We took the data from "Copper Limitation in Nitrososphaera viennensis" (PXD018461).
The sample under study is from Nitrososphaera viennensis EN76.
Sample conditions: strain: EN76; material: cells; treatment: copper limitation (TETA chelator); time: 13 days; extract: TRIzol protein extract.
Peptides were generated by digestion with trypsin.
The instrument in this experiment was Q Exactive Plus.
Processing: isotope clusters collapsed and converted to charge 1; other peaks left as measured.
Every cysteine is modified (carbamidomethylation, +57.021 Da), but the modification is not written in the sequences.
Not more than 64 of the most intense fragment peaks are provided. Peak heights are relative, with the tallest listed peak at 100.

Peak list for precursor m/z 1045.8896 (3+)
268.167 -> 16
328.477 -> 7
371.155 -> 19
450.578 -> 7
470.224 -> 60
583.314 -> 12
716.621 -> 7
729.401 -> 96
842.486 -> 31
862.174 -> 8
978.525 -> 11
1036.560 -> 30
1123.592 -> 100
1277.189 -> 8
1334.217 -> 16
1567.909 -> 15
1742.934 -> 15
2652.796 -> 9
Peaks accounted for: internal PAV = 268.167; b4 = 371.155; b5 = 470.224; b6 = 583.314; y8 = 729.401; y9 = 842.486; y11 = 1036.560; y12 = 1123.592; y25 2+ = 1277.189
Best hit: SDPAVIVIDDRANYVISALSGHLGGANALAR 60% or something unlisted 40%
Measured neutral mass: 3134.647 Da